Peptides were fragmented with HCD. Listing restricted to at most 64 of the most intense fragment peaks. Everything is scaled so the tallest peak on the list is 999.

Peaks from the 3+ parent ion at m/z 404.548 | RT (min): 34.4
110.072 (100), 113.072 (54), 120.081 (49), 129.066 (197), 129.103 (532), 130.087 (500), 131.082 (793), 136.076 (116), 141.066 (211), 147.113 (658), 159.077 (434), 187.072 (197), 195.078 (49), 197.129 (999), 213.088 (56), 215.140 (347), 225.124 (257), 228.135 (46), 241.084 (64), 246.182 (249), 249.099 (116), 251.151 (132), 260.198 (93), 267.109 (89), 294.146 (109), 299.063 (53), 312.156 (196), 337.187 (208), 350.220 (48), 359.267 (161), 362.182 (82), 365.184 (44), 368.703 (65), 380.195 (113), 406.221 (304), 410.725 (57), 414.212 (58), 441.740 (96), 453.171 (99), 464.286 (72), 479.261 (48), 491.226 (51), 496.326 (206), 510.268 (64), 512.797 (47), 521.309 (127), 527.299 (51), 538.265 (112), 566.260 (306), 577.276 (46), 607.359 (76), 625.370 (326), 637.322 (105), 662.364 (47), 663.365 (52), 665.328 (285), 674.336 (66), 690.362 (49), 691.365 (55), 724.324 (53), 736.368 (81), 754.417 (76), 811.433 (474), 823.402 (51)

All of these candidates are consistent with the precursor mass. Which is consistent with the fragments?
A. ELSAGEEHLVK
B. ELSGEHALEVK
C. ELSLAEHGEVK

A, sequence ELSAGEEHLVK. b and y ions with a match: 9 for A, 4 for B and 3 for C.

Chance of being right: 0.99
Ion assignments:
147.113  y_1
246.182  y_2
359.267  y_3
496.326  y_4
625.370  y_5
754.417  y_6
811.433  y_7
406.221  y_7 2+
441.740  y_8 2+
129.103  y_1-H2O
130.087  y_1-NH3
607.359  y_5-H2O
368.703  y_6-H2O 2+
225.124  b_2-H2O
312.156  b_3-H2O
215.140  a_2
350.220  internal HLV
362.182  internal EHL-H2O
380.195  internal EHL
479.261  internal EHLV
110.072  H immonium